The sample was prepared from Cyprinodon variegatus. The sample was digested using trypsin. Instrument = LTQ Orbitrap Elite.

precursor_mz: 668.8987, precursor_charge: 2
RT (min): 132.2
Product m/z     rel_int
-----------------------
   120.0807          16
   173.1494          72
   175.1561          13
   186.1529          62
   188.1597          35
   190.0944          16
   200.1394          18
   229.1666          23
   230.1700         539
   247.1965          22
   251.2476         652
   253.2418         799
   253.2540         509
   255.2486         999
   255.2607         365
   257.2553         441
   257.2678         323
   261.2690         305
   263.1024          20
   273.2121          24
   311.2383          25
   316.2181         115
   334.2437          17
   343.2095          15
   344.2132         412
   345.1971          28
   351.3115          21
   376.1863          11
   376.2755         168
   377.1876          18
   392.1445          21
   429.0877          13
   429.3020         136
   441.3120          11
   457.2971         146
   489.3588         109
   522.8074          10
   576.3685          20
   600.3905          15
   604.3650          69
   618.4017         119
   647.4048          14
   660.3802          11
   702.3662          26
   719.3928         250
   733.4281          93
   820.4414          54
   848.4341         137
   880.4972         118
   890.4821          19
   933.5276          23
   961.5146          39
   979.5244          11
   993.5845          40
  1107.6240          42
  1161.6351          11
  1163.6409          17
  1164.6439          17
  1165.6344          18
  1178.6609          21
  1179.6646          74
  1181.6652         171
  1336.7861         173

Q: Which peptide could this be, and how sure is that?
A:
  [TMT6plex]-NIFDELK[TMT6plex], probability 0.99

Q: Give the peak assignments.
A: 376.2755: y1, 489.3588: y2, 618.4017: y3, 733.4281: y4, 880.4972: y5, 993.5845: y6, 344.2132: b1, 457.2971: b2, 604.3650: b3, 719.3928: b4, 848.4341: b5, 961.5146: b6, 600.3905: y3-H2O, 702.3662: b4-NH3, 316.2181: a1, 429.3020: a2, 576.3685: a3, 820.4414: a5, 933.5276: a6, 660.3802: prec-NH3++, 1336.7861: prec, 376.1863: internal IFD, 392.1445: internal FDE, 120.0807: immonium F, 230.1700: whole tag

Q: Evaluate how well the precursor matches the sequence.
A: The error is +1.8 ppm, given a calculated m/z of 668.8975.